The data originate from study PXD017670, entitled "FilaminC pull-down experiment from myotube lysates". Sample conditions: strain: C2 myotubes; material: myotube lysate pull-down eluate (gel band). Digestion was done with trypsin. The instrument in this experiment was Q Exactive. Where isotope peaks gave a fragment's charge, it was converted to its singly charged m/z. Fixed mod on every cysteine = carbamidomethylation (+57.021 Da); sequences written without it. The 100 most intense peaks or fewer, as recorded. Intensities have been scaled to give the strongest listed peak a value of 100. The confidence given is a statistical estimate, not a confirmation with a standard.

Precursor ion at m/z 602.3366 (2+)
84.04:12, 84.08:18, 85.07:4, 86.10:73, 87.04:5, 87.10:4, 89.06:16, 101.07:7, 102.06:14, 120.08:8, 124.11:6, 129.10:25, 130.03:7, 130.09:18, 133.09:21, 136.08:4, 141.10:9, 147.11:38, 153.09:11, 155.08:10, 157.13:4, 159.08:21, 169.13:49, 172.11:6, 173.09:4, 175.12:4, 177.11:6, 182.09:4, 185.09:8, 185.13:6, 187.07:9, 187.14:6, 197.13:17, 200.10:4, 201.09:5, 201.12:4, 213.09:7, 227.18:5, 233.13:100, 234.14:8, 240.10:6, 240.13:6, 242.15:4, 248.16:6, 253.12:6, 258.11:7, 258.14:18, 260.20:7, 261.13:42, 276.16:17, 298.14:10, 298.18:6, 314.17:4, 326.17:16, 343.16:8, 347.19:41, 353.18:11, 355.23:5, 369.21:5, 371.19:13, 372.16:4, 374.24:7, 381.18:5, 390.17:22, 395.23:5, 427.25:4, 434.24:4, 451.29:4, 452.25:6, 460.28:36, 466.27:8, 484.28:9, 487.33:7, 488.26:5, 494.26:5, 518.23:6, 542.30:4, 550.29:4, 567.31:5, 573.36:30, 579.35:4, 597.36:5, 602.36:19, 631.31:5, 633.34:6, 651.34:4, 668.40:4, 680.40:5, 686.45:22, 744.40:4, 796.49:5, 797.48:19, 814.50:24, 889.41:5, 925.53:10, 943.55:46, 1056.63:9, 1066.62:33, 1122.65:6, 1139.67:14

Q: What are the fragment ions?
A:
147.11	y1
276.16	y2
347.19	y3
460.28	y4
573.36	y5
686.45	y6
814.50	y7
943.55	y8
1056.63	y9
261.13	b2
390.17	b3
518.23	b4
631.31	b5
744.40	b6
129.10	y1-H2O
130.09	y1-NH3
258.14	y2-H2O
796.49	y7-H2O
797.48	y7-NH3
925.53	y8-H2O
197.13	b2-CH4SO
326.17	b3-CH4SO
372.16	b3-H2O
567.31	b5-CH4SO
680.40	b6-CH4SO
233.13	a2
157.13	int. LA-CO
173.09	int. AE-CO
185.13	int. LA
201.09	int. AE
227.18	int. LL
240.10	int. EQ-H2O
242.15	int. QL
258.11	int. EQ
314.17	int. LAE
353.18	int. LEQ-H2O
355.23	int. QLL
371.19	int. LEQ
427.25	int. LLAE
484.28	int. LEQL
84.04	immonium E-H2O
84.08	immonium K-NH3
86.10	immonium L/I
101.07	immonium Q
102.06	immonium E
87.10	immonium L/I 13C
234.14	a2 13C

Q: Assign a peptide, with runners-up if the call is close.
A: M[+15.9949]LEQLLLAEK (confidence 99%)